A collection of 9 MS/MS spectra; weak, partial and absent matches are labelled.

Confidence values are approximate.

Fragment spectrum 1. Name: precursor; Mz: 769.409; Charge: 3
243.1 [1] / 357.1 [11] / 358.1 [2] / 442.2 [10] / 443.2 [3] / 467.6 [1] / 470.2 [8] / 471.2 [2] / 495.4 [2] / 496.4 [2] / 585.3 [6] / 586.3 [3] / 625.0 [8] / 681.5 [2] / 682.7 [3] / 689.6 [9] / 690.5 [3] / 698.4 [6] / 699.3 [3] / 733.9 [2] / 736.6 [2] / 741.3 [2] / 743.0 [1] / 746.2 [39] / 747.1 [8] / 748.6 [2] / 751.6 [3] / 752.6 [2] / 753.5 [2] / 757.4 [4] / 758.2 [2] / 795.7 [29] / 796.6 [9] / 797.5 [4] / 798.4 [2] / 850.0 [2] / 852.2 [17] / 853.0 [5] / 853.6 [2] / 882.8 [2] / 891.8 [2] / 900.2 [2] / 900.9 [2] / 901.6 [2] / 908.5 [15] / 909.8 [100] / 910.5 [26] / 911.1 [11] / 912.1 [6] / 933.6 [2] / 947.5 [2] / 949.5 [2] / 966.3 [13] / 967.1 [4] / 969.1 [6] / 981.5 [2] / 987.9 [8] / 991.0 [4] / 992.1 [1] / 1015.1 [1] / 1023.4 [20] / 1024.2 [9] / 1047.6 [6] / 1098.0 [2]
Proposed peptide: EMNIDLVIEGTGVFIDKVGAGK as its M+1 isotope
Certainty: 0.90
Modified residues: none
Protein: Glyceraldehyde-3-phosphate dehydrogenase A, chloroplastic (GAPA, P50362)
Annotated peaks: 625.0 [y13²⁺]; 689.6 [y14²⁺]; 746.2 [y15²⁺]; 795.7 [y16²⁺]; 852.2 [y17²⁺]; 909.8 [y18²⁺]; 966.3 [y19²⁺]; 1023.4 [y20²⁺]; 357.1 [b3-H2O]; 470.2 [b4-H2O]; 585.3 [b5-H2O]; 698.4 [b6-H2O]; 910.5 [b8-H2O]; 471.2 [b4-H2O M+1]

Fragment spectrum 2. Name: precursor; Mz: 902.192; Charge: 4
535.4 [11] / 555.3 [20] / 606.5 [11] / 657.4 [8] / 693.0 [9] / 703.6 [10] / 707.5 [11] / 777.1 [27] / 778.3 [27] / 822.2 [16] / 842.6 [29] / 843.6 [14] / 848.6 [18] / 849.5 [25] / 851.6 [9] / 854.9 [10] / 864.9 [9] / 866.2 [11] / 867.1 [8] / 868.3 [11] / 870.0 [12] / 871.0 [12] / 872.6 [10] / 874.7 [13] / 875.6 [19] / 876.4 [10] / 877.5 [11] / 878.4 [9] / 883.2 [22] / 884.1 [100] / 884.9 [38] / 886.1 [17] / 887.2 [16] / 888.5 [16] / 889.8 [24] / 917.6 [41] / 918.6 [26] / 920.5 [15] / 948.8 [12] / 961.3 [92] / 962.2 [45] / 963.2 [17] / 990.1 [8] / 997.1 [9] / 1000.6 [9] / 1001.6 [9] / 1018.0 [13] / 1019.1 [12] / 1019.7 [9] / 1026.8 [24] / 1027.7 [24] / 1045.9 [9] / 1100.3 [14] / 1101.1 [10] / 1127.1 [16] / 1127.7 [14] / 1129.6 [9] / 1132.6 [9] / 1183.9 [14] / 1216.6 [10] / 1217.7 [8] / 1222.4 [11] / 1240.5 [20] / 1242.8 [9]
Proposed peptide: VLNIDPPVLTVDEFMSPEEC(+57.02)DAIVAAATASGLMK as its M+2 isotope
Certainty: 0.90
Modified residues: carbamidomethylation on C20
Protein: Fe2OG dioxygenase domain-containing protein (CHLRE_08g379950v5, A0A2K3DHZ3)
Annotated peaks: 535.4 [y5]; 606.5 [y6]; 707.5 [y7]; 778.3 [y8]; 849.5 [y9]; 920.5 [y10]; 1019.7 [y11]; 1132.6 [y12]; 917.6 [y18²⁺]; 961.3 [y19²⁺]; 1026.8 [y20²⁺]; 1100.3 [y21²⁺]; 1222.4 [y23²⁺]; 555.3 [b5]; 848.6 [b8]

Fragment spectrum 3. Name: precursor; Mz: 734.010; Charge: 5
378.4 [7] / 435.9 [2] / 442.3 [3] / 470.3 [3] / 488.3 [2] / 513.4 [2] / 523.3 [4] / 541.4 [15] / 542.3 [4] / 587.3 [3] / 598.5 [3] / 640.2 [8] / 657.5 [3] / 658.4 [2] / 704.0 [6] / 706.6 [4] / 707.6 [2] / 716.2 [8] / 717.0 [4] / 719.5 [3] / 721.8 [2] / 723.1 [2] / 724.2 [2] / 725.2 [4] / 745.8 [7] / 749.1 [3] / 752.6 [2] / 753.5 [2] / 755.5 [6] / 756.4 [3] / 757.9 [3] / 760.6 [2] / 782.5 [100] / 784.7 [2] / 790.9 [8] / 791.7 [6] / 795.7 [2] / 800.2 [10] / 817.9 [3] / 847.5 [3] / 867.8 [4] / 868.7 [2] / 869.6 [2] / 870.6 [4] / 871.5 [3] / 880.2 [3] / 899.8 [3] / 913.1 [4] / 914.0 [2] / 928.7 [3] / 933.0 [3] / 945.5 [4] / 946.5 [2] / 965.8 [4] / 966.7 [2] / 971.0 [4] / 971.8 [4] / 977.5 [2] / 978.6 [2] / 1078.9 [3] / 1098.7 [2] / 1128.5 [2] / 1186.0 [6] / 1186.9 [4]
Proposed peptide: VVEAAAPPPPPVPKPAPPPPAPKPAVPEVDPAVELAR as its M+1 isotope
Certainty: 0.99
Modified residues: none
Protein: NAD(P)-binding domain-containing protein (CHLRE_06g269050v5, A0A2K3DN68)
Annotated peaks: 488.3 [y4]; 587.3 [y5]; 755.5 [y7]; 870.6 [y8]; 1098.7 [y10]; 928.7 [y18²⁺]; 541.4 [b6]; 542.3 [b6 M+1]; 756.4 [y7 M+1]; 871.5 [y8 M+1]

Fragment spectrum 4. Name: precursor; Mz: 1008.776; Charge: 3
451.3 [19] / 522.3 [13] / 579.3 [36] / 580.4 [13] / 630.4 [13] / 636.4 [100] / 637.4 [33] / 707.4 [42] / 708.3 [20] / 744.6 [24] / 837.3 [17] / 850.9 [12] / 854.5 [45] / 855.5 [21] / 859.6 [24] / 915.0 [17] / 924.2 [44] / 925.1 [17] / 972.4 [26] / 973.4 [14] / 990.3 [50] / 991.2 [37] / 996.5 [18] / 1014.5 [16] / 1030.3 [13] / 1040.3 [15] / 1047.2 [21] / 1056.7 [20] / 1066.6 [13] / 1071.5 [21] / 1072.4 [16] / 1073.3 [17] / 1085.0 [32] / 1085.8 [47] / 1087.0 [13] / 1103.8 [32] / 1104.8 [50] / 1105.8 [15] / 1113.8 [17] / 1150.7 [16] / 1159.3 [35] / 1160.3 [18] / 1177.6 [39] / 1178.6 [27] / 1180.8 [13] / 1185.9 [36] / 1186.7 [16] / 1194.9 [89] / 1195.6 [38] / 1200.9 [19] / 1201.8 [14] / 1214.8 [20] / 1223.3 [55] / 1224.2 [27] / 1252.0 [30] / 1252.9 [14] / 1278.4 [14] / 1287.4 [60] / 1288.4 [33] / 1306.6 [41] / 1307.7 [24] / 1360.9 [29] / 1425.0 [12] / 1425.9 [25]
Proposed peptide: AFLGTDGHPVTFEDMVEYC(+57.02)FAGGAFER as its M+1 isotope
Certainty: 0.90
Modified residues: carbamidomethylation on C19
Protein: NAD(P)-binding domain-containing protein (CHLRE_13g608000v5, A0A2K3D1L4)
Annotated peaks: 451.3 [y3]; 522.3 [y4]; 579.3 [y5]; 636.4 [y6]; 707.4 [y7]; 854.5 [y8]; 1014.5 [y9]; 1177.6 [y10]; 1306.6 [y11]; 744.6 [b14²⁺]; 859.6 [b16²⁺]; 924.2 [b17²⁺]; 1085.8 [b19²⁺]; 1159.3 [b20²⁺]; 1194.9 [b21²⁺]; 1223.3 [b22²⁺]; 1287.4 [b24²⁺]; 1360.9 [b25²⁺]; 1425.0 [b26²⁺]; 915.0 [b17-H2O²⁺]; 996.5 [y9-H2O or b18-H2O²⁺]; 580.4 [y5 M+1]; 637.4 [y6 M+1]; 708.3 [y7 M+1]; 855.5 [y8 M+1]; 1178.6 [y10 M+1]; 1307.7 [y11 M+1]

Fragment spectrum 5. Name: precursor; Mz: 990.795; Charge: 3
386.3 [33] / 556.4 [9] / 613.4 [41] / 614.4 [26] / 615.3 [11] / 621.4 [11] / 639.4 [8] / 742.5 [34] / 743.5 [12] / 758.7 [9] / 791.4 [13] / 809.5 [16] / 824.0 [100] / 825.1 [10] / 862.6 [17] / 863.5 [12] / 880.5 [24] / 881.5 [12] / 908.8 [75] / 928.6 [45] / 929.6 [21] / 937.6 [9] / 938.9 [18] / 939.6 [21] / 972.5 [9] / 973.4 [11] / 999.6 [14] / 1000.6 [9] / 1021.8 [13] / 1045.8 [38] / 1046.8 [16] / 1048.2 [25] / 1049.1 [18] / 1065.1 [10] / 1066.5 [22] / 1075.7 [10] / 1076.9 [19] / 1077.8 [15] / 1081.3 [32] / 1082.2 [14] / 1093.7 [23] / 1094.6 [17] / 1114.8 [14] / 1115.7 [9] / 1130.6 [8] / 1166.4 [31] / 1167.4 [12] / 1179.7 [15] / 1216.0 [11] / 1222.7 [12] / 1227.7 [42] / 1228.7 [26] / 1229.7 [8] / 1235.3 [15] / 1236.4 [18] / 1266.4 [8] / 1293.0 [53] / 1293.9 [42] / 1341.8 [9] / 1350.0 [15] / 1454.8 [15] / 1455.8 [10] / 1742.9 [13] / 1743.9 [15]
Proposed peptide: AGFYTVGLAGGVETMSSN(+0.98)PMAWEGGINPR
Certainty: 0.65
Alternatives: AGFYTVGLAGGVETMSSNPMAWEGGINPR as its M+1 isotope (confidence 0.25)
Protein: acetyl-CoA C-acyltransferase (CHLRE_17g723650v5, A8J6J6)
Annotated peaks (best match): 386.3 [y3]; 556.4 [y5]; 613.4 [y6]; 742.5 [y7]; 928.6 [y8]; 999.6 [y9]; 1130.6 [y10]; 1227.7 [y11]; 939.6 [y17²⁺]; 1045.8 [y20²⁺]; 1081.3 [y21²⁺]; 1166.4 [y23²⁺]; 1216.0 [y24²⁺]; 639.4 [b6]; 809.5 [b8]; 880.5 [b9]; 937.6 [b10]; 1093.7 [b12]; 1222.7 [b13]; 1454.8 [b15]; 1743.9 [b18]; 1179.7 [b23²⁺]; 1293.0 [b26²⁺]; 621.4 [b6-H2O]; 791.4 [b8-H2O]; 862.6 [b9-H2O]; 1075.7 [b12-H2O]; 743.5 [y7 M+1]; 881.5 [b9 M+1]; 929.6 [y8 M+1]; 1000.6 [y9 M+1]; 1094.6 [b12 M+1]; 1228.7 [y11 M+1]; 1455.8 [b15 M+1]

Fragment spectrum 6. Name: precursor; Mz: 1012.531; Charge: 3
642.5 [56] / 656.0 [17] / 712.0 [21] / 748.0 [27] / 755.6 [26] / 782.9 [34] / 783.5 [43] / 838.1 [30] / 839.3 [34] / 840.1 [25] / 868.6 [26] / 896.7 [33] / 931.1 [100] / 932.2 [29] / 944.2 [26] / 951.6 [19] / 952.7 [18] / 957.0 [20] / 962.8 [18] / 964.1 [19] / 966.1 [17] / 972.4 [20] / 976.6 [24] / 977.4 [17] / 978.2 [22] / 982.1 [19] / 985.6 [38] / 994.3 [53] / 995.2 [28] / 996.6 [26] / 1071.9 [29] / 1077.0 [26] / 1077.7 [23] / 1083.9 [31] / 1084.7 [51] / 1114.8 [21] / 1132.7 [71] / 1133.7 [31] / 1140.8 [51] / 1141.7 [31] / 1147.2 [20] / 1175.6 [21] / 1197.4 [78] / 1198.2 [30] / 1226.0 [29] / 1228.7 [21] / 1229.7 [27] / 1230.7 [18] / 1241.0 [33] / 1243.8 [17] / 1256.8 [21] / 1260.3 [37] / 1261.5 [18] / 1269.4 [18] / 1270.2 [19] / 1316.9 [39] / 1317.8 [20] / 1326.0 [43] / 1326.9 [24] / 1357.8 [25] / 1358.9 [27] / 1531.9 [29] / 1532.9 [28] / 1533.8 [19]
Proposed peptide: IAFVEFHHAEGALAALNC(+57.02)SGALLGSLPIR as its M+1 isotope
Certainty: 0.85
Modified residues: carbamidomethylation on C18
Protein: RRM domain-containing protein (CHLRE_10g439700v5, A8IIL8)
Annotated peaks: 642.5 [y6]; 755.6 [y7]; 868.6 [y8]; 996.6 [y10]; 1243.8 [y12]; 1357.8 [y13]; 712.0 [b13²⁺]; 782.9 [b15²⁺]; 839.3 [b16²⁺]; 896.7 [b17²⁺]; 976.6 [b18²⁺]; 1140.8 [b22²⁺]; 1197.4 [b23²⁺]; 1226.0 [b24²⁺]; 1269.4 [b25²⁺]; 1326.0 [b26²⁺]; 1260.3 [b25-H2O²⁺]; 1083.9 [y11 or b21²⁺]; 1358.9 [y13 M+1]

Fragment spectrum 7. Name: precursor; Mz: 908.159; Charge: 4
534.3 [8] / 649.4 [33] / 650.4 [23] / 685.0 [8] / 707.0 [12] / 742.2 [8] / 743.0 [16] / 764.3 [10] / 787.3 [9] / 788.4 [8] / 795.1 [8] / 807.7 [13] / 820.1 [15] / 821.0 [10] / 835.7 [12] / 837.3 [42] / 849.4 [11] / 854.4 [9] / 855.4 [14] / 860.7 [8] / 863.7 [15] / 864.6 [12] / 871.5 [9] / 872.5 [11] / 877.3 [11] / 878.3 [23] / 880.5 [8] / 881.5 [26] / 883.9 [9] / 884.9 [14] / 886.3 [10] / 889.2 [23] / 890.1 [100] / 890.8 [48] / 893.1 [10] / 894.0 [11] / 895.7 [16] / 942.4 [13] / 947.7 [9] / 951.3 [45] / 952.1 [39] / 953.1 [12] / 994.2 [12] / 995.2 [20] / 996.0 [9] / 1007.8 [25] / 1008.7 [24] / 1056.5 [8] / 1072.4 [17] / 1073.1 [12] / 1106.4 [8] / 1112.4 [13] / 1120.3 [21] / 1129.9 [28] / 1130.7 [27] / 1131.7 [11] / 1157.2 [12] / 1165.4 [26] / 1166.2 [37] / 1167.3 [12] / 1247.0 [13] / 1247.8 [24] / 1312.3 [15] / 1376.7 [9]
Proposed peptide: MYIQDKVEEYADEIFDLLDN(+0.98)GAHMYFC(+57.02)GLK as its M+1 isotope
Certainty: 0.85
Modified residues: deamidation on N20 and carbamidomethylation on C27
Annotated peaks: 787.3 [y6]; 1072.4 [y18²⁺]; 1129.9 [y19²⁺]; 1247.0 [y21²⁺]; 1166.2 [b19²⁺]; 878.3 [b7 or y15²⁺]; 951.3 [y16²⁺ or y24³⁺]

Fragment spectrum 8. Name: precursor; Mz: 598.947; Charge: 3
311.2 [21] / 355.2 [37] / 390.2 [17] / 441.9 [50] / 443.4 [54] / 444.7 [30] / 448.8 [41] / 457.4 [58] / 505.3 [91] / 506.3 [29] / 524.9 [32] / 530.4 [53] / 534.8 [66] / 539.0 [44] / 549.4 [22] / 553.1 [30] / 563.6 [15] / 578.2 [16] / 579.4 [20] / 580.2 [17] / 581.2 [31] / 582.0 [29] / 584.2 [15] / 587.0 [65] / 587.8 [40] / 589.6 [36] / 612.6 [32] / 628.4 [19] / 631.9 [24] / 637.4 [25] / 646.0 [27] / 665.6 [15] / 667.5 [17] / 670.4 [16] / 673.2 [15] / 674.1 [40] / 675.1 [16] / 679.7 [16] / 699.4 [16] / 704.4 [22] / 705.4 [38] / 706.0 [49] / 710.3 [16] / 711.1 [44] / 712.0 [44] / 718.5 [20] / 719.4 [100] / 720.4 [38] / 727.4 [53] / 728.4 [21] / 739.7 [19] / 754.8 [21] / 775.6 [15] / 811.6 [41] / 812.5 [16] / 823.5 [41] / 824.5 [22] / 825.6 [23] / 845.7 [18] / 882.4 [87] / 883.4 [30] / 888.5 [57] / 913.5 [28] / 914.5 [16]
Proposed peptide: VDKNGNVWYDVN(+0.98)NTR
Certainty: 0.90
Alternatives: VDKNGNVWYDVNN(+0.98)TR (confidence 0.05)
Modified residues: deamidation on N12
Protein: Uncharacterized protein (CHLRE_09g406600v5, A8J7S1)
Annotated peaks (best match): 390.2 [y3]; 505.3 [y4]; 719.4 [y6]; 882.4 [y7]; 441.9 [y7²⁺]; 534.8 [y8²⁺]; 628.4 [b6]; 727.4 [b7]; 913.5 [b8]; 539.0 [b9²⁺]; 646.0 [b11²⁺]; 457.4 [b8²⁺ or b4]; 506.3 [y4 M+1]; 720.4 [y6 M+1]; 728.4 [b7 M+1]; 883.4 [y7 M+1]; 914.5 [b8 M+1]

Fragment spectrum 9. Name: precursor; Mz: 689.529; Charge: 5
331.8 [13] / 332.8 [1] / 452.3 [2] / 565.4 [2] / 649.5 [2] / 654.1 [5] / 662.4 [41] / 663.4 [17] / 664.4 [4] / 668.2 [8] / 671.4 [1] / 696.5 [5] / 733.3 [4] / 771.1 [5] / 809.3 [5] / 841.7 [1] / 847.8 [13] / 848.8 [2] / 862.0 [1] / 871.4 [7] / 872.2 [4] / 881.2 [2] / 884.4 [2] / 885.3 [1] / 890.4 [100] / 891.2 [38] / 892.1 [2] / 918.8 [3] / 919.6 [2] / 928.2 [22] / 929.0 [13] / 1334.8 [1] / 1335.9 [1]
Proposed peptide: IMDFLSHHPESC(+57.02)HMLTFLLDDAGIPLNYR as its M+1 isotope
Certainty: 0.90
Modified residues: carbamidomethylation on C12
Annotated peaks: 662.4 [y5]; 331.8 [y5²⁺]; 918.8 [b15²⁺]; 733.3 [b18³⁺]; 809.3 [b20³⁺]; 847.8 [b21³⁺]; 871.4 [b22³⁺]; 890.4 [b23³⁺]; 928.2 [b24³⁺]; 663.4 [y5 M+1]

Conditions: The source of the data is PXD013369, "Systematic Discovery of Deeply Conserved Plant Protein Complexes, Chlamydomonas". Taxonomy: Chlamydomonas reinhardtii. Recorded for this sample: run type: fraction series; strain: UTEX 2337 (cell wall-less); material: whole cells; extract: nuclear extract (CelLytic PN kit); method: size exclusion fractionation (BioSep-SEC-s4000), Orbitrap Fusion; fraction: 34. Protease: trypsin. The fragment scans are low resolution (about ±0.5 m/z).